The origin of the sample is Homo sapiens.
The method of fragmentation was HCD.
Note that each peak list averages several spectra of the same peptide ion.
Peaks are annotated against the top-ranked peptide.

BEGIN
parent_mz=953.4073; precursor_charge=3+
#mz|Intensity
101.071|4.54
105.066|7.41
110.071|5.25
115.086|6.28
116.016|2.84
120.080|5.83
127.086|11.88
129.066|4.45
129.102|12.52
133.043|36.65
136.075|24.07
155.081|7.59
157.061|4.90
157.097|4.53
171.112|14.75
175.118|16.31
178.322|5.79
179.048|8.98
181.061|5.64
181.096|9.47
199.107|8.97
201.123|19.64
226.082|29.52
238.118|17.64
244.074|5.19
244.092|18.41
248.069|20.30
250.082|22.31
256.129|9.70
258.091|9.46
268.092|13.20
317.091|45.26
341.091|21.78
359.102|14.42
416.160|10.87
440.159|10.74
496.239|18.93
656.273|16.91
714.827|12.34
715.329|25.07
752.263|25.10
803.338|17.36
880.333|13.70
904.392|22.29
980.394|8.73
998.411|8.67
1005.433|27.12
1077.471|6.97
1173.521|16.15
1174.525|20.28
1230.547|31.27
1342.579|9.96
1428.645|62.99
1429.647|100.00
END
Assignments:
y13 iso1	1429.647
y13	1428.645
Imm-C(cam)	133.043
y11	1230.547
y8	1005.433
Imm-Y	136.075
y7	904.392
y10 iso1	1174.525
y4	496.239
int PTG-H2O	238.118
y6	803.338
y5	656.273
y10	1173.521
y1-H2O	129.102
y13++	714.827
int PTG	256.129
Imm-F	120.080
Best match: [Acetyl]-MYC[Carbamidomethyl]C[Carbamidomethyl]ALRSC[Carbamidomethyl]SVPTGPATTFC[Carbamidomethyl]SFDK 0.90
Mods: acetylation on the N-terminus, carbamidomethylation on C3, carbamidomethylation on C4, carbamidomethylation on C9 and carbamidomethylation on C20; Formula: C120H184N32O39S5; Monoisotopic mass: 2857.2002 Da; Backbone bonds with an ion: 8 of 23; Protein: Keratin-associated protein 3-1 (KRTAP3-1, Q9BYR8); Species: Homo sapiens; Residues the ladder does not order: M1-V11, P12-T13, P15-A16, S21-K24